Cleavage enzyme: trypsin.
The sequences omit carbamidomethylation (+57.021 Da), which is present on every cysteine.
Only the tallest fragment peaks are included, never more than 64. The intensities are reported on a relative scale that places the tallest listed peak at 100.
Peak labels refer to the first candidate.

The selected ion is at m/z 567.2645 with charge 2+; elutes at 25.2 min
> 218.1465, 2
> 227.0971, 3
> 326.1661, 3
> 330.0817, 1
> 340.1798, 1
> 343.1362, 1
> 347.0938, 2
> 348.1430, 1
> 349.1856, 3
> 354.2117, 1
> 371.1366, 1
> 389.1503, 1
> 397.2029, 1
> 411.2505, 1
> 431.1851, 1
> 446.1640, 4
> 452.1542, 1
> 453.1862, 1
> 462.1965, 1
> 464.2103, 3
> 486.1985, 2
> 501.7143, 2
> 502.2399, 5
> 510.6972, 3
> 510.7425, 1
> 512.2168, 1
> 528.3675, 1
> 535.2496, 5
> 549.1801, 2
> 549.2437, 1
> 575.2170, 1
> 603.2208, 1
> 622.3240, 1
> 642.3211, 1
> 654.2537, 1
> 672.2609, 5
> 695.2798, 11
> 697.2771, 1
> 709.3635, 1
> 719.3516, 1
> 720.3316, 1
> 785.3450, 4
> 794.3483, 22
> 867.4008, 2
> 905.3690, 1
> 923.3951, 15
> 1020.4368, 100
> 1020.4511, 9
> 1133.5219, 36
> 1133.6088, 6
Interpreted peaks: 218.1465 is y2 +AK, 349.1856 is y3 +M, 464.2103 is y4 +D, 535.2496 is y5 +A, 695.2798 is y6 +C, 348.1430 is y6²⁺, 794.3483 is y7 +V, 923.3951 is y8 +E, 462.1965 is y8²⁺, 1020.4511 is y9 +P, 340.1798 is b3 +IPE, 785.3450 is b7, 905.3690 is y8-H2O, 453.1862 is y8-H2O²⁺, 501.7143 is y9-H2O²⁺, 1133.5219 is prec, 326.1661 is internal PEV, 446.1640 is internal VCAD, 486.1985 is internal PEVC, 672.2609 is internal PEVCAD
Candidate peptides:
  IPEVCADMAK - 0.99
Calculated monoisotopic mass: 1132.5257 Da; Mass error: -9.9 ppm; Bond coverage: 8 of 9; Residues whose order the peaks leave open: A9-K10